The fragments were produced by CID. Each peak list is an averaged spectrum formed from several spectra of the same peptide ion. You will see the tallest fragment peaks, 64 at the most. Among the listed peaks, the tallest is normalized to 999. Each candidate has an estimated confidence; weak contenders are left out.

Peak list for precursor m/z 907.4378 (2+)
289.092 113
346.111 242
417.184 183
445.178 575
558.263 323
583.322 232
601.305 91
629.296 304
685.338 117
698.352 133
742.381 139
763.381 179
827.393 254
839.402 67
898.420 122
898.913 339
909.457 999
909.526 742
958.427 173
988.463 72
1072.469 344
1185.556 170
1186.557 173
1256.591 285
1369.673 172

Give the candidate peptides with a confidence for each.
C(+57.02)QGVIALNMEDGTLHR
P(correct): 99%
Alternatives: none

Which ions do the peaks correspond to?
289.092,b2
346.111,b3
417.184,a4
445.178,b4
558.263,b5
583.322,y5
601.305,a6
629.296,b6
685.338,y12^2+
698.352,y6
742.381,b7
763.381,y14^2+
827.393,y7
839.402,b8-NH3
898.420,prec-H2O^2+
898.913,prec-NH3^2+
958.427,y8
1072.469,y9
1185.556,y10
1186.557,y10 M+1
1256.591,y11
1369.673,y12